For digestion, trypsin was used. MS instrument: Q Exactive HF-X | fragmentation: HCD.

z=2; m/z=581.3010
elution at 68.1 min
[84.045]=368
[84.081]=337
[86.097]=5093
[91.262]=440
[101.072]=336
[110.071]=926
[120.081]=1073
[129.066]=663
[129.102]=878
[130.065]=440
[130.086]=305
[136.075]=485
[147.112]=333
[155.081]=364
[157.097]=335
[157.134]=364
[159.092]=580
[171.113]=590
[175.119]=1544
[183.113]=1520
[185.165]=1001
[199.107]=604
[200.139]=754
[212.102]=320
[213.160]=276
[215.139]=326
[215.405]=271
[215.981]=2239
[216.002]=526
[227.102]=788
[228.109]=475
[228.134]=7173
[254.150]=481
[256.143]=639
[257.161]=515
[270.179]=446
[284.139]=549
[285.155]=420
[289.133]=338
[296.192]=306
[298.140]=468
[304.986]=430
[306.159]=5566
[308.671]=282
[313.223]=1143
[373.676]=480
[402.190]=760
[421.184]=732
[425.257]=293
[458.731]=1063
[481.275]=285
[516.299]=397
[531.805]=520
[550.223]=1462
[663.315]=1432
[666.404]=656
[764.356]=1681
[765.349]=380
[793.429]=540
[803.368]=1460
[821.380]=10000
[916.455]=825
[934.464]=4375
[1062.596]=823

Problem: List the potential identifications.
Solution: AGVLGTLEDMR
Confidence: confident

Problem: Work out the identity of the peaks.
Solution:
- immonium E-H2O, 84.045
- immonium L/I, 86.097
- a2, 101.072
- b2, 129.066
- internal GV-CO, 129.102
- internal GV, 157.097
- internal LG, 171.113
- y1, 175.119
- internal VL-CO, 185.165
- a3, 200.139
- internal VL, 213.160
- internal TL, 215.139
- b3, 228.134
- internal GVL, 270.179
- y2-NH3, 289.133
- y2, 306.159
- y6-H2O++, 373.676
- y7-H2O++, 402.190
- y3, 421.184
- y8-H2O++, 458.731
- b6-H2O, 481.275
- y4, 550.223
- y5, 663.315
- y6, 764.356
- y7-H2O, 803.368
- y7, 821.380
- y8-H2O, 916.455
- y8, 934.464